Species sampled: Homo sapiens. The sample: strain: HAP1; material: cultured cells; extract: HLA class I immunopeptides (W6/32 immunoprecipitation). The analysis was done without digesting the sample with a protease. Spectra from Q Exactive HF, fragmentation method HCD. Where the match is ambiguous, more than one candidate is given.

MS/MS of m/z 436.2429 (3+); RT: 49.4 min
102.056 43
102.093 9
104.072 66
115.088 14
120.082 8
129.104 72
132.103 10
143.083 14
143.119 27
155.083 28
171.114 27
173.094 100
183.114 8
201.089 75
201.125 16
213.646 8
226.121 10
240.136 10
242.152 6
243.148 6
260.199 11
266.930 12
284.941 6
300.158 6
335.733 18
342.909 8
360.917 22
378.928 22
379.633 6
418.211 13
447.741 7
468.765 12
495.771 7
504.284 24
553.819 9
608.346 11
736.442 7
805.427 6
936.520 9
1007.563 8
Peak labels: 132.103 y1 +L; 260.199 y2 +K; 608.346 y5 +SFN; 736.442 y6 +K; 936.520 y8 +AE; 468.765 y8^2; 1007.563 y9 +A; 504.284 y9^2; 553.819 y10^2 +V; 201.089 b2 +AE; 300.158 b3 +V; 495.771 y9-NH3^2; 173.094 a2; 242.152 internal-VAA; 102.056 imm(E); 120.082 imm(F)
Top candidate: AEVAAEKSFNKL
Chance of being right: 0.99
Modified residues: none; Elemental formula: C58H95N15O19; Monoisotopic mass: 1305.6929 Da; Precursor error: +10.7 ppm; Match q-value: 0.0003; Protein match: Pre-mRNA-splicing factor RBM22 (RBM22, Q9NW64); Location: 280-291; Neutral mass: 1305.707 Da; Order not shown by the fragments: A1-E2, A5-E6, S8-N10